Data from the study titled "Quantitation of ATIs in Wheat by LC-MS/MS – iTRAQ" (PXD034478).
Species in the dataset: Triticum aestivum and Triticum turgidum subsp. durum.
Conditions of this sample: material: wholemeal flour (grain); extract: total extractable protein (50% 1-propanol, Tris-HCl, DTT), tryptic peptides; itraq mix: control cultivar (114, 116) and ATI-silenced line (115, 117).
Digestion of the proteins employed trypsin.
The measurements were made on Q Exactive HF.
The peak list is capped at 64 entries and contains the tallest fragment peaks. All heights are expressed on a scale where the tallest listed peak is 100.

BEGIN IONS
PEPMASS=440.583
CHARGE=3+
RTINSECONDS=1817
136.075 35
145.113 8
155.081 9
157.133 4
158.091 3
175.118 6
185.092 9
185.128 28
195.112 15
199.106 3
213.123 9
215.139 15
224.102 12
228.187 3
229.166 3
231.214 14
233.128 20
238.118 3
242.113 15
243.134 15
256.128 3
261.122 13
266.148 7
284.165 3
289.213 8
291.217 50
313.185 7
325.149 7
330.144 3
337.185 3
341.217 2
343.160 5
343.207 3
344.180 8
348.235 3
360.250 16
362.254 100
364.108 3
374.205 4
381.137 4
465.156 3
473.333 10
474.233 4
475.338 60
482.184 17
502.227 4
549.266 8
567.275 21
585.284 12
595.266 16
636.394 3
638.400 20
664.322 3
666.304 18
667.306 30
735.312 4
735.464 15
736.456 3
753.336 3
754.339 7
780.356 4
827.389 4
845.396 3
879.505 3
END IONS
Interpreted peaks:
* 136.075 = immonium Y
* 155.081 = int. PG
* 157.133 = int. LA-CO
* 185.092 = int. SP
* 185.128 = int. LA
* 199.106 = int. TP
* 215.139 = a2+
* 224.102 = int. PGS-H2O
* 233.128 = int. PY-CO
* 238.118 = int. TPG-H2O
* 242.113 = int. PGS
* 243.134 = b2+
* 256.128 = int. TPG
* 261.122 = int. PY
* 291.217 = y1+
* 343.160 = int. TPGS
* 344.180 = b3+
* 362.254 = y2+
* 374.205 = int. PYL
* 475.338 = y3+
* 502.227 = int. PGSPY
* 567.275 = b6-H2O+
* 585.284 = b6+
* 638.400 = y4+
* 664.322 = b7-H2O+
* 735.464 = y5+
* 827.389 = b8-H2O+
* 845.396 = b8+
* 879.505 = y7+
ID: IETPGSPYLAK(itraq4) (confidence 99%)
Modified residues: an iTRAQ 4-plex tag on K11 | Monoisotopic mass: 1318.7255 Da | Cleavages seen: 8 of 10 | Observed mass: 1318.727 Da